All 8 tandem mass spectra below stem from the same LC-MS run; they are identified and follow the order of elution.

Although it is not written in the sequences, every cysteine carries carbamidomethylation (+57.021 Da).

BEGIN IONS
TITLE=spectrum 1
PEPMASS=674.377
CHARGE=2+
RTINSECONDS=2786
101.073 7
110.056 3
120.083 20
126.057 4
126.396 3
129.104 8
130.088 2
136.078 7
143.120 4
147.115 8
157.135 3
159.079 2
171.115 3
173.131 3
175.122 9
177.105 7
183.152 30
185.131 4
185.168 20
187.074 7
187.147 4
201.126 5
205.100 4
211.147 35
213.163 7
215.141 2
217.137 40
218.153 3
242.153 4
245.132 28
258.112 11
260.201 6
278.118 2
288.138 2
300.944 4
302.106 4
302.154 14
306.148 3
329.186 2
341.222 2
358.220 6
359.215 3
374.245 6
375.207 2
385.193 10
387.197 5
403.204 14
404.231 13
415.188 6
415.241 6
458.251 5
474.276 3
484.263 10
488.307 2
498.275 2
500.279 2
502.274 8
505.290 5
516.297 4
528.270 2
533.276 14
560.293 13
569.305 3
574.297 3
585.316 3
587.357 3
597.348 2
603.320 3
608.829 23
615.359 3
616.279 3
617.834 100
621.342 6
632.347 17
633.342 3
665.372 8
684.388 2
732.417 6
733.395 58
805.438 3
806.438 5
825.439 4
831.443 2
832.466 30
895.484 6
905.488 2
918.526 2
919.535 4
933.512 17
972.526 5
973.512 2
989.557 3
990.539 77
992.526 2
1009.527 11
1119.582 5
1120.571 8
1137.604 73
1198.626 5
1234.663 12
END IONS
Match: IPFGTVTVETQR
Conf.: very high
PTMs: none; Bonds covered: 10 of 11
Ion assignments:
617.834 → y11(2+)
990.539 → y9
1137.604 → y10
733.395 → y6
217.137 → int PF-CO
211.147 → b2
183.152 → a2
832.466 → y7
245.132 → int PF
608.829 → y11-H2O(2+)
120.083 → immonium F
933.512 → y8
632.347 → y5
533.276 → y4
403.204 → int PFGT
302.154 → int PFG
404.231 → y3
1234.663 → y11
175.122 → y1
502.274 → int PFGTV
665.372 → parent-H2O(2+)
1120.571 → y10-NH3
177.105 → int FG-CO
101.073 → immonium Q
358.220 → b3
415.241 → b4
972.526 → y9-H2O
458.251 → y8-H2O(2+)
201.126 → int TV
205.100 → int FG
173.131 → int TV-CO
306.148 → int FGT
569.305 → y10(2+)
615.359 → b6
603.320 → int PFGTVT
973.512 → y9-NH3
498.275 → b5-H2O
288.138 → int FGT-H2O
597.348 → b6-H2O
159.079 → int GT

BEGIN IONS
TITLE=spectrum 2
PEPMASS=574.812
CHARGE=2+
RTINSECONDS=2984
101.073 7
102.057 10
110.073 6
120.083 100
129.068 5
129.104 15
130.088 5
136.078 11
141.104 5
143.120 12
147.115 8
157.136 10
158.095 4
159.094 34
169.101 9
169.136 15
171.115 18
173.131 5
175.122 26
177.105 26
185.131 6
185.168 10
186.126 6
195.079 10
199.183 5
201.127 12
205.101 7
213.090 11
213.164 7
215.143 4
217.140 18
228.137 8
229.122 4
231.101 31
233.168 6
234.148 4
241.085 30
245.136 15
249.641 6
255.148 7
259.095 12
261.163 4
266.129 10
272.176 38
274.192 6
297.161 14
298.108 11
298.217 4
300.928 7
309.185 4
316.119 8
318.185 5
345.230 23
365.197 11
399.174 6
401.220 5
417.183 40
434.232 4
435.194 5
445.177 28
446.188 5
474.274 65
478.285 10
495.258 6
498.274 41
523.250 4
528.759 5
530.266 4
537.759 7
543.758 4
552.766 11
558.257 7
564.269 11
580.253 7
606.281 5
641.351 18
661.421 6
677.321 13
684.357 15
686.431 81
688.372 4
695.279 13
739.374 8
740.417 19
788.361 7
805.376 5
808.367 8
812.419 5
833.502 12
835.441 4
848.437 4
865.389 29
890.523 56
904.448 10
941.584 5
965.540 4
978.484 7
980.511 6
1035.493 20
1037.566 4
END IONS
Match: EEGFLVEAVR
Conf.: very high
PTMs: none; Bonds covered: 7 of 9
Ion assignments:
120.083 → immonium F
686.431 → y6
474.274 → y4
890.523 → y8
231.101 → a2
241.085 → b2-H2O
445.177 → b4-H2O
175.122 → y1
345.230 → y3
833.502 → y7
259.095 → b2
298.108 → b3-H2O
102.057 → a1
316.119 → b3
274.192 → y2
318.185 → int GFL
158.095 → y1-NH3

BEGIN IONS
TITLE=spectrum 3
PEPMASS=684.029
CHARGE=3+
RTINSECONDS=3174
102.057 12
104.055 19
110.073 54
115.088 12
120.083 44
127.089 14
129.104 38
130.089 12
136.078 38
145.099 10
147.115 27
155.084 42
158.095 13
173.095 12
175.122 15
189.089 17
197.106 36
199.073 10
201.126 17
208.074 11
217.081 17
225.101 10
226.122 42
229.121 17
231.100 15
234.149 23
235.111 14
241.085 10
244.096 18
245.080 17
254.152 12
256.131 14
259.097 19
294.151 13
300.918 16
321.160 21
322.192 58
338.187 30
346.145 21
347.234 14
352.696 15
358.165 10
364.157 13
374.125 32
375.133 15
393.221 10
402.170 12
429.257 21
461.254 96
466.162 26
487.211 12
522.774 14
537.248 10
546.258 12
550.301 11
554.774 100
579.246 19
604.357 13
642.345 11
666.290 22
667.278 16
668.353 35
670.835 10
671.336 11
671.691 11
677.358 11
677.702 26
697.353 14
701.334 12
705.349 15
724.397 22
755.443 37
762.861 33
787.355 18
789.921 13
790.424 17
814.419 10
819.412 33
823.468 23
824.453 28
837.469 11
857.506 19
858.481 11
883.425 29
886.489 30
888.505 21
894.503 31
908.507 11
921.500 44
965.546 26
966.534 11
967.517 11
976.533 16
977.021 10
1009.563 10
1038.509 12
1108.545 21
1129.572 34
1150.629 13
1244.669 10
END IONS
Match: KIGVDEIMAGDPGVFQVM[Oxidation]K
Conf.: high
PTMs: oxidation on M18; Bonds covered: 8 of 18
Ion assignments:
461.254 → y8(2+)
921.500 → y8
120.083 → immonium F
129.104 → y1-H2O
755.443 → b7
668.353 → y5
1129.572 → b11
886.489 → b8
824.453 → y7
147.115 → y1
429.257 → y8-CH4SO(2+)
104.055 → immonium M
857.506 → y8-CH4SO
294.151 → y2
604.357 → y5-CH4SO
130.089 → y1-NH3
102.057 → immonium E
393.221 → y3

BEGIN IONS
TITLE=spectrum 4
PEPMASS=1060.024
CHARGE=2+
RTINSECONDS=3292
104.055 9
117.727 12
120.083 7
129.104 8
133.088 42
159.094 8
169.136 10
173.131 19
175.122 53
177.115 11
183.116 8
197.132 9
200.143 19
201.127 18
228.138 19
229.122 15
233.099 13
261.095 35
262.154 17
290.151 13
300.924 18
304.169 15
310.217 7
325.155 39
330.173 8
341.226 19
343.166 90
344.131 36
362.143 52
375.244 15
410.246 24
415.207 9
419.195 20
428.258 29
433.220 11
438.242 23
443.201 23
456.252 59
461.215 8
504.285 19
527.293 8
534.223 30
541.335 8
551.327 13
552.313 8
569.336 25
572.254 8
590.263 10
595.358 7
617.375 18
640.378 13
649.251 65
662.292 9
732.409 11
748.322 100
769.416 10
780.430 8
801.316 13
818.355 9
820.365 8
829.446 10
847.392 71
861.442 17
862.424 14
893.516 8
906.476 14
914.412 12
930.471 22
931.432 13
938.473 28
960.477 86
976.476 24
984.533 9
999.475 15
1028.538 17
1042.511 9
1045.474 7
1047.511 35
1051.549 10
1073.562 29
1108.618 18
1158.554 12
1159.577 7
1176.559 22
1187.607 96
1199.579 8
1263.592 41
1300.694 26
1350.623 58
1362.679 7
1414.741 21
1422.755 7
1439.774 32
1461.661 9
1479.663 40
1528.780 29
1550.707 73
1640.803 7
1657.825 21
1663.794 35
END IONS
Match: EVNILAESSEADEDIELSR
Conf.: very high
PTMs: none; Bonds covered: 17 of 18
Ion assignments:
343.166 → b3
1550.707 → y14
456.252 → b4
1350.623 → y12
175.122 → y1
1263.592 → y11
1479.663 → y13
325.155 → b3-H2O
1047.511 → y9
1663.794 → y15
428.258 → a4
569.336 → b5
976.476 → y8
438.242 → b4-H2O
1176.559 → y10
341.226 → int NIL
504.285 → y4
617.375 → y5
201.127 → a2
262.154 → y2
861.442 → y7
229.122 → b2
375.244 → y3
640.378 → b6
551.327 → b5-H2O
1158.554 → y10-H2O
732.409 → y6
769.416 → b7
1461.661 → y13-H2O
552.313 → b5-NH3
330.173 → int ELS

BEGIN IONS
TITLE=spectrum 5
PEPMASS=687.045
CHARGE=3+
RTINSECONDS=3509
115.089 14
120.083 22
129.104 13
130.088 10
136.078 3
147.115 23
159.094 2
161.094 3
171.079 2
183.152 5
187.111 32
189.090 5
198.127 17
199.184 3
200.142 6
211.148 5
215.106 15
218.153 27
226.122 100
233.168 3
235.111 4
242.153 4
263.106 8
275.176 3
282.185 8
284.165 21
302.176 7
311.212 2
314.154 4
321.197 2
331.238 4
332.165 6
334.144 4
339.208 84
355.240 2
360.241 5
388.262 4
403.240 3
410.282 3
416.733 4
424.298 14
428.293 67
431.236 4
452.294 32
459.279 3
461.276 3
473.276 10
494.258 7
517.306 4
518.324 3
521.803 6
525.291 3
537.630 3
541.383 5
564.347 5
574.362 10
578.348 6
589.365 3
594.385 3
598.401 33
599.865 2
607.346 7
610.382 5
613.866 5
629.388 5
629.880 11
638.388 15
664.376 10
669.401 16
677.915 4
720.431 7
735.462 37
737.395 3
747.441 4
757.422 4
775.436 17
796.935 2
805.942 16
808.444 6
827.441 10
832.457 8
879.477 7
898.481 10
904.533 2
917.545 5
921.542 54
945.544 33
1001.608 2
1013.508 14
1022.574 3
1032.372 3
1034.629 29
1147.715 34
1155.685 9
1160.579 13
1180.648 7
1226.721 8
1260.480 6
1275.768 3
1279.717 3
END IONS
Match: STIFPSFVGTTIAVYDGRK
Conf.: high
PTMs: none; Bonds covered: 10 of 18
Ion assignments:
147.115 → y1
120.083 → immonium F
284.165 → b3-H2O
805.942 → y15(2+)
129.104 → y1-H2O
130.088 → y1-NH3
879.477 → b8
1180.648 → y11
302.176 → b3
808.444 → y7
189.090 → b2
360.241 → y3
431.236 → b4-H2O
757.422 → y14(2+)
1279.717 → y12
136.078 → immonium Y
1022.574 → y9
161.094 → a2
171.079 → b2-H2O
796.935 → y15-H2O(2+)
Probable co-eluting peptide: DVFDAYFELQK, charge 2, m/z 687.84; its peaks: b2 215.106, y2 275.176, y3 388.262, y4 517.306, y5 664.376, y6 827.441, y7 898.481, y8 1013.508, y9 1160.579

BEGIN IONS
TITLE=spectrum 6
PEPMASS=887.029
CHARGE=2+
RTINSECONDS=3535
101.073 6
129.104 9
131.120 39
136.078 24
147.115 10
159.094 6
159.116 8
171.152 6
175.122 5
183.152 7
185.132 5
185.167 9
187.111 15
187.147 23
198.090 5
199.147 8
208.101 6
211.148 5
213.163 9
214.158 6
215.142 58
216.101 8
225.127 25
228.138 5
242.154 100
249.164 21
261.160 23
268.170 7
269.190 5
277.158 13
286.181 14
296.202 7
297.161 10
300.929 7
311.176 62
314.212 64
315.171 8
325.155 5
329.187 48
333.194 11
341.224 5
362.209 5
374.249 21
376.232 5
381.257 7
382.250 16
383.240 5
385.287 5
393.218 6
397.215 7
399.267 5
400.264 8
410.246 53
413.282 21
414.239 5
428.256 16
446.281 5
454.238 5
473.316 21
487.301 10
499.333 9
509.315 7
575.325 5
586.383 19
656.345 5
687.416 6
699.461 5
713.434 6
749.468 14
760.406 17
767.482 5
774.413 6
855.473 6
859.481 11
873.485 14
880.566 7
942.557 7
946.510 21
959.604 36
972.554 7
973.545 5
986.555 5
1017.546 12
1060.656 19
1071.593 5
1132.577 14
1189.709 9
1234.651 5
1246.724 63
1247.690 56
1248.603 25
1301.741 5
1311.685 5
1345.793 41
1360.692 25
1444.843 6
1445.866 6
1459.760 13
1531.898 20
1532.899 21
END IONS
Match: LQSVVGETPIYLVINK
Conf.: very high
PTMs: none; Bonds covered: 12 of 15
Ion assignments:
242.154 → b2
1246.724 → y11
311.176 → b3-H2O
410.246 → b4-H2O
329.187 → b3
1345.793 → y12
959.604 → y8
225.127 → b2-NH3
136.078 → immonium Y
261.160 → y2
1532.899 → y14 iso1
374.249 → y3
249.164 → int IY-CO
473.316 → y4
1531.898 → y14
1060.656 → y9
428.256 → b4
187.111 → int SV
749.468 → y6
286.181 → int SVV
277.158 → int IY
297.161 → int QSV-H2O
487.301 → int PIYL
147.115 → y1
213.163 → int LV
129.104 → y1-H2O
1189.709 → y10
185.167 → int LV-CO
199.147 → int VV
400.264 → a4
315.171 → int QSV
159.116 → int SV-CO
216.101 → int QS
268.170 → int SVV-H2O
183.152 → int PI-CO
509.315 → b5-H2O
171.152 → int VV-CO
101.073 → immonium Q
214.158 → a2
211.148 → int PI
228.138 → int IN
414.239 → int QSVV
198.090 → int QS-H2O
376.232 → int YLV
Probable co-eluting peptide: TLVVIDDASVNAEISAR, charge 2, m/z 886.98; its peaks: y1 175.122, b2 215.142, b3 314.212, y3 333.194, b4 413.282, y4 446.281, y5 575.325, y7 760.406, y8 859.481, y9 946.510, y10 1017.546, y11 1132.577, y13 1360.692, y14 1459.760

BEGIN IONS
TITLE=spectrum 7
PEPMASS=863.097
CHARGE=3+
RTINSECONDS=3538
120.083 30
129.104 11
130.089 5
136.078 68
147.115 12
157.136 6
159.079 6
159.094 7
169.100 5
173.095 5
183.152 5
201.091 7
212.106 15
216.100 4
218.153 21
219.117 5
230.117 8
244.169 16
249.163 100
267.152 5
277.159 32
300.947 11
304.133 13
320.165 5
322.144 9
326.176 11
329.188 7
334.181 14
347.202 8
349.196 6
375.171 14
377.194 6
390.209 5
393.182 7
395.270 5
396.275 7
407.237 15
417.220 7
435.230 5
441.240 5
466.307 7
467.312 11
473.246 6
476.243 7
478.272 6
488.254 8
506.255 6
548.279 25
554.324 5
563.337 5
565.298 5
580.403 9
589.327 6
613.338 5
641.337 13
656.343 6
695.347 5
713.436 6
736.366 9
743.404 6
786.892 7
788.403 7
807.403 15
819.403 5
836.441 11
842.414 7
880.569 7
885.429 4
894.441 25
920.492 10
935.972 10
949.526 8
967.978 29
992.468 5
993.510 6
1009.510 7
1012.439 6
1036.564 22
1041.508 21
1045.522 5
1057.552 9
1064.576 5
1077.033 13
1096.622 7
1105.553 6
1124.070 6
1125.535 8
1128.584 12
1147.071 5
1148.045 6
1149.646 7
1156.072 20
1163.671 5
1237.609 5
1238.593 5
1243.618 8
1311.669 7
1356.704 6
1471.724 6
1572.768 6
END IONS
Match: IYGTAFFSQTDLDAHLAM[Oxidation]LEEAK
Conf.: very high
PTMs: oxidation on M18; Bonds covered: 21 of 22
Ion assignments:
249.163 → a2
136.078 → immonium Y
277.159 → b2
120.083 → immonium F
967.978 → y17(2+)
894.441 → y16(2+)
1041.508 → y18(2+)
218.153 → y2
1156.072 → y21(2+)
212.106 → int QT-H2O
407.237 → a4
807.403 → y7
334.181 → b3
1077.033 → y19(2+)
304.133 → int YGT-H2O
147.115 → y1
1128.584 → y10
129.104 → y1-H2O
920.492 → y8
935.972 → y17-CH4SO(2+)
322.144 → int YGT
1057.552 → y9
736.366 → y6
488.254 → b5-H2O
347.202 → y3
1243.618 → y11
230.117 → int QT
786.892 → y14(2+)
201.091 → int EA
1009.510 → y18-CH4SO(2+)
842.414 → y15-NH3(2+)
393.182 → int YGTA
417.220 → b4-H2O
476.243 → y4
329.188 → y3-H2O
743.404 → y7-CH4SO
1572.768 → y14
1124.070 → y21-CH4SO(2+)
1471.724 → y13
589.327 → y5
159.079 → int GT
1356.704 → y12
435.230 → b4
130.089 → y1-NH3
1147.071 → y21-H2O(2+)
1237.609 → y22(2+)
219.117 → int AF
173.095 → int TA
320.165 → int TAF
216.100 → int SQ
885.429 → y16-H2O(2+)

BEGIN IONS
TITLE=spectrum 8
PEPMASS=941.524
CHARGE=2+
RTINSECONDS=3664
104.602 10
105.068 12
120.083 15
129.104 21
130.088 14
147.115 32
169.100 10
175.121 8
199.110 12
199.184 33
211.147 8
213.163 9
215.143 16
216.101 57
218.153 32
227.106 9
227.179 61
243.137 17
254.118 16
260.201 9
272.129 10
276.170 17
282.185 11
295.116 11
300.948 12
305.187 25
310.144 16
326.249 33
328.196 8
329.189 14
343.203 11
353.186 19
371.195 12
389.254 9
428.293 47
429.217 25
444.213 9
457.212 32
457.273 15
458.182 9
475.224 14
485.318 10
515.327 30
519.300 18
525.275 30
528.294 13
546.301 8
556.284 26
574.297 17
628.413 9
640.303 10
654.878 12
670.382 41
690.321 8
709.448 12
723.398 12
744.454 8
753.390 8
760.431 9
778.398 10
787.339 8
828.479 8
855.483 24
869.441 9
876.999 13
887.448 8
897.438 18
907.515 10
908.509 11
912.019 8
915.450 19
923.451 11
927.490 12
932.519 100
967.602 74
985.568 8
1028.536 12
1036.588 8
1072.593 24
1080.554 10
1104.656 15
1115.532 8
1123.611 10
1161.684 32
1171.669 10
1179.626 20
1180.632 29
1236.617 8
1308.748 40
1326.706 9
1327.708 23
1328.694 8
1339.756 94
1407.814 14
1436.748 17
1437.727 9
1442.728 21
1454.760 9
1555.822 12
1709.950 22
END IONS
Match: VLVLDYGSQYNQLITR
Conf.: high
PTMs: none; Bonds covered: 7 of 15
Ion assignments:
932.519 → parent-H2O(2+)
1180.632 → y10 iso1
1179.626 → y10
276.170 → y2
485.318 → y4-NH3
907.515 → y7
389.254 → y3
213.163 → b2
760.431 → b7
175.121 → y1

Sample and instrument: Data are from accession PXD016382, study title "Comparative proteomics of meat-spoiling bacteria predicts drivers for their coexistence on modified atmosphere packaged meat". Experimental condition: material: bacterial cells; medium: meat simulation medium; time: exponential growth phase. The proteins had been digested by trypsin. The spectra come from Q Exactive HF-X, and fragmentation was by HCD.